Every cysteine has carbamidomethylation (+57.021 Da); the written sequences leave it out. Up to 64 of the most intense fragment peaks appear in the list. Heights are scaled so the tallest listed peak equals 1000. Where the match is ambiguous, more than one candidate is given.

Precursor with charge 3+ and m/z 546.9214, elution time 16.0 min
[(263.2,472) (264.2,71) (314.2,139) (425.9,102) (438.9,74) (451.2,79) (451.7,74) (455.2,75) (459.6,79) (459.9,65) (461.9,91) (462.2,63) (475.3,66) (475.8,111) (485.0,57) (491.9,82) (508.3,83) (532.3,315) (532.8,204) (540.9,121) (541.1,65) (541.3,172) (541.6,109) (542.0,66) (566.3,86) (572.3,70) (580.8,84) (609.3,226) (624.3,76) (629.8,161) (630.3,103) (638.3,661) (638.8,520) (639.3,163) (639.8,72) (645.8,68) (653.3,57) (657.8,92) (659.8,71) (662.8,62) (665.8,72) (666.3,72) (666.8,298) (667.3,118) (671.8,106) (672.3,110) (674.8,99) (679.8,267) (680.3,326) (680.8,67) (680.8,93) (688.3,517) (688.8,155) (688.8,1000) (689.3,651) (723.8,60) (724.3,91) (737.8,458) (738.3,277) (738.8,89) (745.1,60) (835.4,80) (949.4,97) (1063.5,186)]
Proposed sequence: VHRDTPENNPDTPF
Certainty: 0.99
Bond coverage: 9 of 13; Species: Homo sapiens; Precursor neutral mass: 1637.742 Da; Order not shown by the fragments: V1-D4, P6-E7
Peaks accounted for: 263.2 y2; 508.3 b4; 609.3 b5; 835.4 b7; 949.4 b8; 475.3 b8++; 1063.5 b9; 532.3 b9++; 580.8 b10++; 638.3 b11++; 688.8 b12++; 737.8 b13++; 672.3 y6-H2O; 679.8 b12-H2O++; 541.3 prec-H2O+++

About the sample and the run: Organism: Homo sapiens. Sample details: material: neural retina; clinical group: healthy (no visual impairment). The proteins had been digested by chymotrypsin. The measurements were made on timsTOF Pro 2. Expect fragment mass errors of up to 0.5 m/z.